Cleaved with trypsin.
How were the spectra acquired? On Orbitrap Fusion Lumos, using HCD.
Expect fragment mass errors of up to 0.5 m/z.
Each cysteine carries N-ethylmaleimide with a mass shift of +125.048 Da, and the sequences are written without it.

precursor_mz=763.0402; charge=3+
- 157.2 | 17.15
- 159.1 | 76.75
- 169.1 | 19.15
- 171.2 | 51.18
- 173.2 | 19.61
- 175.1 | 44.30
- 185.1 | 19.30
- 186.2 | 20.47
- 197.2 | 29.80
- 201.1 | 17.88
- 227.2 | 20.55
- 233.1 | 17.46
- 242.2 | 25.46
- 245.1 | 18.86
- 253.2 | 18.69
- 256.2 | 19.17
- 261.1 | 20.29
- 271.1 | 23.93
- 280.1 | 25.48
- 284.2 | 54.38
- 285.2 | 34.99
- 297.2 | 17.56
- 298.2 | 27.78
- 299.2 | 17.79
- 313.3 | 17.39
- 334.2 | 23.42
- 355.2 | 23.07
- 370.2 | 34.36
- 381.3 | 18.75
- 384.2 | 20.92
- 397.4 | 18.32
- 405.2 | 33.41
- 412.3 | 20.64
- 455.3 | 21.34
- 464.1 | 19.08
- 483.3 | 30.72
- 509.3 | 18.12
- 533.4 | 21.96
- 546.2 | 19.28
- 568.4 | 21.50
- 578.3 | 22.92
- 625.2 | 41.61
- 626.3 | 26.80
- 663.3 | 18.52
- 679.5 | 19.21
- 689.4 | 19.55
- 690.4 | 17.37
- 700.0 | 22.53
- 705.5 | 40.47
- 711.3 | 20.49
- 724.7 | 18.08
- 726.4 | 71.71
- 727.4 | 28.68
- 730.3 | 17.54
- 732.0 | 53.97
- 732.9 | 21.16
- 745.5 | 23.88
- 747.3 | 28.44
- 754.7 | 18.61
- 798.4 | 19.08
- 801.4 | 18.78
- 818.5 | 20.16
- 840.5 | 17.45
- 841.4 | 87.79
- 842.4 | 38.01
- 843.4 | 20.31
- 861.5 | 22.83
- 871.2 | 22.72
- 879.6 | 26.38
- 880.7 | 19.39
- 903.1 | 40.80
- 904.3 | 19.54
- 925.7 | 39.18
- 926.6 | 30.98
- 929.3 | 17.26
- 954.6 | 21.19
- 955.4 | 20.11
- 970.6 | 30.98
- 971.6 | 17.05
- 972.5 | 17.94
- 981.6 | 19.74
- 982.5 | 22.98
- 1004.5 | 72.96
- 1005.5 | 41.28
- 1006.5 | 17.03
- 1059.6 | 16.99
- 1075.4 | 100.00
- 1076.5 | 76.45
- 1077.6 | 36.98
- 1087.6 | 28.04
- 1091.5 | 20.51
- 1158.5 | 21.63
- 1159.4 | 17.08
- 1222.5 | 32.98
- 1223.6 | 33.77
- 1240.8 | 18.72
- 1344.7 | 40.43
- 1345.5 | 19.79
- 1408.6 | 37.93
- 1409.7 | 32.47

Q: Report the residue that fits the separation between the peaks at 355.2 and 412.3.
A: Gap of 57.1 observed, consistent with residue mass 57.0 for glycine (G).

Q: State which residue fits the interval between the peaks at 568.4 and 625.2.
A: Between the peaks lies a gap of 56.8, matching glycine (G), for which the residue mass is 57.0.

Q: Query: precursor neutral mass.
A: The expression (m/z − 1.00728) × 3 evaluates to 2286.099 Da.

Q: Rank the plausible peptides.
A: VAIAGAPVTVWM[Oxidation]AYDTGYTER
Confidence: 99%

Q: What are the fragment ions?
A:
157.2,y(1)-H2O
159.1,W immonium
171.2,b(2)
175.1,y(1)
256.2,a(3)
284.2,b(3)
313.3,y(5)++
355.2,b(4)
405.2,y(3)
412.3,b(5)
455.3,a(6)
483.3,b(6)
533.4,b(11)++
568.4,y(4)
625.2,y(5)
679.5,b(8)
726.4,y(6)
727.4,y(6) M+1
754.7,y(12)++
841.4,y(7)
842.4,y(7) M+1
861.5,b(10)-H2O
879.6,b(10)
903.1,y(15)++
1004.5,y(8)
1005.5,y(8) M+1
1075.4,y(9)
1076.5,y(9) M+1
1222.5,y(10)
1408.6,y(11)
1409.7,y(11) M+1

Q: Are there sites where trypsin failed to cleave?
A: It has none.

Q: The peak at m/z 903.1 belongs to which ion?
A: The identity of the m/z 903.1 peak is y(15)++: the last 15 residues (PVTVWMAYDTGYTER), charge 2+.